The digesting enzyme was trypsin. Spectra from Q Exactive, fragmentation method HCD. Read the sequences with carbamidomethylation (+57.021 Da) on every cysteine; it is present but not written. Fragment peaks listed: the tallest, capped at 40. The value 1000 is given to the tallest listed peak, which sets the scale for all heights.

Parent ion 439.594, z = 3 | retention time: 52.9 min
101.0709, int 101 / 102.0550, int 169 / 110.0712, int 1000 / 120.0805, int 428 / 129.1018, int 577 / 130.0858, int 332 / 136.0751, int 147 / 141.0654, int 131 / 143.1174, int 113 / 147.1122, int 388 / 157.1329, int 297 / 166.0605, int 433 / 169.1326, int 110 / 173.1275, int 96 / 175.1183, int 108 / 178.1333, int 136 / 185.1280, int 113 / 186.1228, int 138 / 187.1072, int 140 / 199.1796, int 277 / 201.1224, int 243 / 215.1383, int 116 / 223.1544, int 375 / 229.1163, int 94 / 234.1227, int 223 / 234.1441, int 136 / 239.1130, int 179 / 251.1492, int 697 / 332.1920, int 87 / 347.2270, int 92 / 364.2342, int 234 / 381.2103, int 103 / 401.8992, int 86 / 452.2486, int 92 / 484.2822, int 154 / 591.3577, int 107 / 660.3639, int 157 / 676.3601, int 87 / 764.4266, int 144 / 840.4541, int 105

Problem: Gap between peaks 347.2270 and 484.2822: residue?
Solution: The gap is 137.0552, which matches histidine (H), residue mass 137.0589.

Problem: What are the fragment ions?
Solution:
H immonium 110.0712
b2 251.1492
y1-H2O 129.1018
y1 147.1122
a2 223.1544
y1-NH3 130.0858
b3 364.2342
E immonium 102.0550
y4 484.2822
b5 591.3577
y7 840.4541
y3 347.2270
y10 3+ 401.8992

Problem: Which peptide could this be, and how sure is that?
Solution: IHIINLEHTVK, 99%